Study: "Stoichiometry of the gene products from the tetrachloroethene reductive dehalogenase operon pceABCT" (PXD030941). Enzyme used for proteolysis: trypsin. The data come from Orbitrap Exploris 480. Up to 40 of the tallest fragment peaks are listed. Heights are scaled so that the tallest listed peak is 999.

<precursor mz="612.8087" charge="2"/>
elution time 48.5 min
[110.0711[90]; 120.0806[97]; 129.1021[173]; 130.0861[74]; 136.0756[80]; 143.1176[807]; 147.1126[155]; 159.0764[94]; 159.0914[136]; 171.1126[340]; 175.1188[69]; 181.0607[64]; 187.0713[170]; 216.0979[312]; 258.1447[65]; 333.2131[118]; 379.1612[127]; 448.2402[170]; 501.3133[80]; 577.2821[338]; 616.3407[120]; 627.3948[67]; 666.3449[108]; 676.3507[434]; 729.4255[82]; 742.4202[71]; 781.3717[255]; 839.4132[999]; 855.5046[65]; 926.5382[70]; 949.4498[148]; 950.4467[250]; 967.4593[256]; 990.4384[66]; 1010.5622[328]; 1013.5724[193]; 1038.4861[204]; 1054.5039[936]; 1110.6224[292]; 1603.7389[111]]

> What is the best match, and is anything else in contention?
- AVSQYVEDSVK | 0.99

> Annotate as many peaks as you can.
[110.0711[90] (?); 120.0806[97] (?); 129.1021[173] (y1-H2O); 130.0861[74] (y1-NH3); 136.0756[80] (imm Y); 143.1176[807] (a2); 147.1126[155] (y1); 159.0764[94] (?); 159.0914[136] (?); 171.1126[340] (b2); 175.1188[69] (?); 181.0607[64] (?); 187.0713[170] (?); 216.0979[312] (int. SQ); 258.1447[65] (b3); 333.2131[118] (y3); 379.1612[127] (int. SQY); 448.2402[170] (y4); 501.3133[80] (?); 577.2821[338] (y5); 616.3407[120] (?); 627.3948[67] (?); 666.3449[108] (?); 676.3507[434] (y6); 729.4255[82] (?); 742.4202[71] (?); 781.3717[255] (?); 839.4132[999] (y7); 855.5046[65] (?); 926.5382[70] (?); 949.4498[148] (?); 950.4467[250] (y8-NH3); 967.4593[256] (?); 990.4384[66] (?); 1010.5622[328] (?); 1013.5724[193] (?); 1038.4861[204] (?); 1054.5039[936] (y9); 1110.6224[292] (?); 1603.7389[111] (?)]

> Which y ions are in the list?
y1, y3, y4, y5, y6, y7 and y9.

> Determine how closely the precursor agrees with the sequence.
By calculation the m/z is 612.8090, which means an error of -0.4 ppm.